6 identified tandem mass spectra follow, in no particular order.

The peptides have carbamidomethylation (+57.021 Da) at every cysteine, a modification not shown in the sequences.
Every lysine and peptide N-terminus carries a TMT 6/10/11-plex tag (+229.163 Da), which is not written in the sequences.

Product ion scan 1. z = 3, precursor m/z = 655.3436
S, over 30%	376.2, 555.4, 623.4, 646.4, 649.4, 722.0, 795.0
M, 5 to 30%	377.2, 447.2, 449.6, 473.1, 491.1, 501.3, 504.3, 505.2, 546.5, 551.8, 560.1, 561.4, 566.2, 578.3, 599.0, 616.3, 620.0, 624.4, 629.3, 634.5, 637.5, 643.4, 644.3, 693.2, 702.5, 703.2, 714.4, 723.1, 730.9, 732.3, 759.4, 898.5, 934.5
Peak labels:
y(1)	376.2
y(2)	447.2
y(3)	504.3
y(4)	561.4
y(12)^2	732.3
b(3)	501.3
b(9)^2	616.3
b(11)^2	702.5
b(12)^2	730.9
b(13)^2	759.4
b(14)^2	795.0
b(11)-H2O^2	693.2
b(12)-H2O^2	722.0
parent-H2O^3	649.4
y(1) isotope	377.2
y(3) isotope	505.2
Putative IDs:
- ASLPCSQEEATGGAK [90%]
Modified residues: only the fixed ones
Bonds covered: 6 of 14
Neutral mass: 1963.009 Da

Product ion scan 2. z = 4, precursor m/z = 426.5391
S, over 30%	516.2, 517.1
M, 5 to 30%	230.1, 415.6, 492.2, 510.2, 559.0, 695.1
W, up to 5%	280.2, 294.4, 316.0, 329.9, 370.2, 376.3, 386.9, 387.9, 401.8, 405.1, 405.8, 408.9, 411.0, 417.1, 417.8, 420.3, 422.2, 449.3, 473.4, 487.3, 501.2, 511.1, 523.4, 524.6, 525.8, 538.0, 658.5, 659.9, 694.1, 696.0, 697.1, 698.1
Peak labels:
y(1)	376.3
y(2)	473.4
y(6)^2	523.4
y(7)^2	559.0
b(1)^2	294.4
Putative IDs:
- KAGGTKPK [90%]
Modified residues: only the fixed ones
Bonds covered: 4 of 7
Neutral mass: 1702.127 Da

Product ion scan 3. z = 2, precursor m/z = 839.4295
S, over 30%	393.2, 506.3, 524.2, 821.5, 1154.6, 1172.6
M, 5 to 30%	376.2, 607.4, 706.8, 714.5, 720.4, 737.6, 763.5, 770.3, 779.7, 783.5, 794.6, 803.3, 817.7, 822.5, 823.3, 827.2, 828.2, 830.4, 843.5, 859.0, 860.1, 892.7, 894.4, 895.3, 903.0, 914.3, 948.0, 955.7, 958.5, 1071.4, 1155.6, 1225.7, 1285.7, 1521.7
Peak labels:
y(4)	524.2
y(7)	843.5
y(8)	958.5
y(9)	1071.4
y(10)	1172.6
y(11)	1285.7
b(1)	393.2
b(2)	506.3
b(3)	607.4
b(4)	720.4
b(6)	892.7
b(8)	1154.6
b(9)	1225.7
parent-H2O^2	830.4
b(8) isotope	1155.6
Putative IDs:
- YLTLDGFDAMFR [99%]
Modified residues: only the fixed ones
Bonds covered: 8 of 11
Neutral mass: 1676.844 Da

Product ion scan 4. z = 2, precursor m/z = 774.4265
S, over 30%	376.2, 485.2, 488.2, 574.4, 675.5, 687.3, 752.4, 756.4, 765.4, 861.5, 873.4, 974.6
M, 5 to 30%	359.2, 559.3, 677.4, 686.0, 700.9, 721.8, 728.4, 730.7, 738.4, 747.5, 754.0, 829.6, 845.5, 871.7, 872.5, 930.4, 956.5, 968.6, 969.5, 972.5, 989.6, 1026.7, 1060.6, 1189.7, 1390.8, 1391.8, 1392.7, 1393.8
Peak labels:
y(1)	376.2
y(3)	574.4
y(4)	675.5
y(5)	861.5
y(6)	989.6
y(7)	1060.6
y(8)	1189.7
b(1)	359.2
b(2)	488.2
b(3)	559.3
b(4)	687.3
b(5)	873.4
b(6)	974.6
y(6)-NH3	972.5
b(6)-H2O	956.5
parent-H2O^2	765.4
Putative IDs:
- EEAQWTPTK [99%]
Modified residues: only the fixed ones
Bonds covered: 7 of 8
Neutral mass: 1546.838 Da

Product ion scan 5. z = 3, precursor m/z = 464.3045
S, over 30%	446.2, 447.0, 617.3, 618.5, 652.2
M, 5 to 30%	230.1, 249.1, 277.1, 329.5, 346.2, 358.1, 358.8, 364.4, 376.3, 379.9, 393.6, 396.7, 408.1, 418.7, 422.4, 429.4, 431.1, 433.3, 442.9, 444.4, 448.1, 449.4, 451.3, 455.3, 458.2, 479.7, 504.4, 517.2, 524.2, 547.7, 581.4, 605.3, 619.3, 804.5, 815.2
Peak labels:
y(1)	376.3
y(2)	433.3
y(3)	504.4
y(4)	605.3
y(7)	804.5
b(5)^2	444.4
Putative IDs:
- KAGATAGK [99%]
Modified residues: only the fixed ones
Bonds covered: 5 of 7
Neutral mass: 1389.892 Da

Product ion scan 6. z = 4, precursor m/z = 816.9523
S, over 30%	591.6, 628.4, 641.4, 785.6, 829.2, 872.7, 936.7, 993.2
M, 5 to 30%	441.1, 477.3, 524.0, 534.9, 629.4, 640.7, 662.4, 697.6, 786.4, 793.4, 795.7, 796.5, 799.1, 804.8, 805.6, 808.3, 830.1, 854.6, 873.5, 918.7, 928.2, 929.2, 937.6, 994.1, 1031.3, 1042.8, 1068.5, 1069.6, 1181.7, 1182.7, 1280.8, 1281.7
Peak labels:
y(11)^2	785.6
y(12)^2	829.2
y(13)^2	872.7
y(14)^2	936.7
y(15)^2	993.2
y(15)^3	662.4
y(16)^2	1042.8
b(4)	628.4
b(6)	854.6
b(7)^2	477.3
b(8)	1068.5
b(9)^2	591.6
b(10)	1280.8
b(24)^3	1031.3
b(11)^2 or a(5)	697.6
y(19)^3 or b(13)^2	804.8
b(9) or b(18)^2	1181.7
b(4) isotope	629.4
b(8) isotope	1069.6
Putative IDs:
- GLDIPEVDLVIQSSPPKDVESYIHR [90%]
Modified residues: only the fixed ones
Bonds covered: 11 of 24
Neutral mass: 3263.780 Da

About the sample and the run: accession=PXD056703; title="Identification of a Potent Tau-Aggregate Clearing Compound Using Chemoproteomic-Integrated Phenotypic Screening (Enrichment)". The origin of the sample is Homo sapiens. The sample: strain: SH-SY5Y; material: cell lysate; extract: streptavidin enrichment of probe-labelled proteins. Proteins were digested with trypsin. MS instrument: Orbitrap Fusion Lumos | fragmentation: CID. Fragment tolerance: 0.5 m/z.